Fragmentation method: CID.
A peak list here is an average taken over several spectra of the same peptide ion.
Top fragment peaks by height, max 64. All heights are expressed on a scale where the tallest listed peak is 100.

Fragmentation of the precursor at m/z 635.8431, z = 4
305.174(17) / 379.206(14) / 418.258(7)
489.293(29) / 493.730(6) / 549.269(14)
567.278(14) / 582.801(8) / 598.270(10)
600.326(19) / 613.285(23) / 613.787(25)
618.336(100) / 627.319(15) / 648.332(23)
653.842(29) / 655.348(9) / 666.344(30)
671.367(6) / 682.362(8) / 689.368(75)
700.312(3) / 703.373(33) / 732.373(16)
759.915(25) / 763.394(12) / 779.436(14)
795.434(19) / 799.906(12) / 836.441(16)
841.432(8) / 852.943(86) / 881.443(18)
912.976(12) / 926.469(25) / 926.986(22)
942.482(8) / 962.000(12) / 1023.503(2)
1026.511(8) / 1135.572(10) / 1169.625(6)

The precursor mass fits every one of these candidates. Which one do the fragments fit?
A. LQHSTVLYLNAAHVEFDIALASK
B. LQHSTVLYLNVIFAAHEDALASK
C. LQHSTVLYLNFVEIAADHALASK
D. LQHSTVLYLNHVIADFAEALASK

LQHSTVLYLNHVIADFAEALASK, option D.

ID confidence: 99%
Fragment assignments: y3 (305.174) | b3 (379.206) | y4 (418.258) | y5 (489.293) | b5-H2O (549.269) | b5 (567.278) | y6-H2O (600.326) | y6 (618.336) | b6-H2O (648.332) | b11^2 (653.842) | b6 (666.344) | y7-H2O (671.367) | y7 (689.368) | b12^2 (703.373) | b13^2 (759.915) | b7 (779.436) | b14^2 (795.434) | y15^2 (799.906) | y8 (836.441) | b15^2 (852.943) | y16^2 (881.443) | b16^2 (926.469) | b16^2 13C (926.986) | b8 (942.482) | b17^2 (962.000) | b18^2 (1026.511) | y11 (1135.572) | b10 (1169.625)